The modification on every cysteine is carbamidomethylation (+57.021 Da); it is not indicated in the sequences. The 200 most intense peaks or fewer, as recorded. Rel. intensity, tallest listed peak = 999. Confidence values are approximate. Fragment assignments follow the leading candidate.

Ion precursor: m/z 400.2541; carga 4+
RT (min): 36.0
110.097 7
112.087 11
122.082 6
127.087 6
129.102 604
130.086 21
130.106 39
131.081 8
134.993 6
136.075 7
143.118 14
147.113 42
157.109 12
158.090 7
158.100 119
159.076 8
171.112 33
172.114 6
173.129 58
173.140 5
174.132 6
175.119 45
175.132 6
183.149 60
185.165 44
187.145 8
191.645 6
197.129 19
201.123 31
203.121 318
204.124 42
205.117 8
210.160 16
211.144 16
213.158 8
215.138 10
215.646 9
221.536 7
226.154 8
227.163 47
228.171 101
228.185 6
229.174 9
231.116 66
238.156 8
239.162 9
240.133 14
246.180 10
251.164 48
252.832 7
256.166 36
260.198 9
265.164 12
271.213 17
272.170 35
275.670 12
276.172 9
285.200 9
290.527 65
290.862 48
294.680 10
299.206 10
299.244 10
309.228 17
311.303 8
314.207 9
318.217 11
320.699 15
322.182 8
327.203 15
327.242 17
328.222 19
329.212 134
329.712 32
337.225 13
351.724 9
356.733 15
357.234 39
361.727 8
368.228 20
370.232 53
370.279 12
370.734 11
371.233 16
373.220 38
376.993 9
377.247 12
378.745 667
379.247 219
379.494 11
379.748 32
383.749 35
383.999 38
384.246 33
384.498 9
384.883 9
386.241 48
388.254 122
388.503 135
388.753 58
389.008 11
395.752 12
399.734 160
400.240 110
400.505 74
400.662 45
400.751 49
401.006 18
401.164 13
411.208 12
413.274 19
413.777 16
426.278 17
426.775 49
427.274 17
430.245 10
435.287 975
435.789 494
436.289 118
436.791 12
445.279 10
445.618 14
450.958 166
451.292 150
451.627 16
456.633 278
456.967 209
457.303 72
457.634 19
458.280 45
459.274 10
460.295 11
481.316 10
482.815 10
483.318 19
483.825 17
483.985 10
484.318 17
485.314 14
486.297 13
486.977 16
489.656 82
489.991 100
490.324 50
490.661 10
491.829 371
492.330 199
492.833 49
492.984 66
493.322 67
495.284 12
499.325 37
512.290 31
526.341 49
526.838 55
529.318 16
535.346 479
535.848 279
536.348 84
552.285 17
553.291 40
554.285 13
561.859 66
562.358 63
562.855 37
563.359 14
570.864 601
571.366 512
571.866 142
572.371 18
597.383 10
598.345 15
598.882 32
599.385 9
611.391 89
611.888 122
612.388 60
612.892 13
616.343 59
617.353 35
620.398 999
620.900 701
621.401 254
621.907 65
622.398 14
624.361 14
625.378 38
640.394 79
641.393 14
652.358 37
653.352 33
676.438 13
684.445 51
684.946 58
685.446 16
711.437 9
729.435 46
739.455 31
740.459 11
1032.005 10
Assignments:
y1 175.12
y2 272.17
y3 373.22
y5++ 329.21
y6++ 378.75
y6+++ 252.83
y7++ 435.29
y7+++ 290.53
y8++ 491.83
y8+++ 328.22
y10++ 570.86
y11++ 620.40
y12++ 684.45
y12+++ 456.63
y13+++ 489.66
b2 231.12
b4 458.28
b5 529.32
b5++ 265.16
b6 616.34
b7 729.44
b10++ 535.35
b10+++ 357.23
y1-H2O 157.11
y1-NH3 158.09
y5-NH3 640.39
y5-NH3++ 320.70
y6-NH3 739.46
y6-NH3++ 370.23
y7-H2O++ 426.28
y7-NH3++ 426.78
y8-NH3++ 483.32
y10-H2O++ 561.86
y11-H2O++ 611.39
y11-NH3++ 611.89
b5-NH3 512.29
b10-H2O++ 526.34
a2 203.12
precursor-H2O++++ 395.75
int AS-CO 131.08
int VA-CO 143.12
int AS 159.08
int VA 171.11
int SL-CO 173.13
int LV-CO 185.17
int SL 201.12
int LV 213.16
int VK 228.17
int KVA 299.21
int SLL 314.21
int VKV 327.24
int KVAS 386.24
int SLLV 413.27
imm R-NH3 112.09
int VA iso1 172.11
int SL-CO iso1 174.13
a2 iso1 204.12
int VK iso1 229.17
y7+++ iso1 290.86
y5++ iso1 329.71
y6-NH3++ iso1 370.73
y6++ iso1 379.25
y6++ iso2 379.75
y7-NH3++ iso1 427.27
y7++ iso1 435.79
y7++ iso2 436.29
y7++ iso3 436.79
y12+++ iso1 456.97
y12+++ iso2 457.30
y12+++ iso3 457.63
y13+++ iso1 489.99
y13+++ iso2 490.32
y13+++ iso3 490.66
y8++ iso1 492.33
y8++ iso2 492.83
b10-H2O++ iso1 526.84
b10++ iso1 535.85
b10++ iso2 536.35
y10-H2O++ iso1 562.36
y10-H2O++ iso2 562.86
y10-H2O++ iso3 563.36
y10++ iso1 571.37
y10++ iso2 571.87
y10++ iso3 572.37
y11-NH3++ iso1 612.39
y11-NH3++ iso2 612.89
y11++ iso1 620.90
y11++ iso2 621.40
y11++ iso3 621.91
y5-NH3 iso1 641.39
y12++ iso1 684.95
y12++ iso2 685.45
y6-NH3 iso1 740.46
Putative peptide: MVKVASLLVKRTPR (0.99)
Elemental formula: C71H132N22O17S; Share of listed intensity explained: 76%; Bond coverage: 13 of 13; Source protein: Hypoxanthine-guanine phosphoribosyltransferase (HPRT1, P00492); Species: Homo sapiens; Measured neutral mass: 1596.987 Da

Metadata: organism=Homo sapiens. Protease used: trypsin. Fragmented by HCD.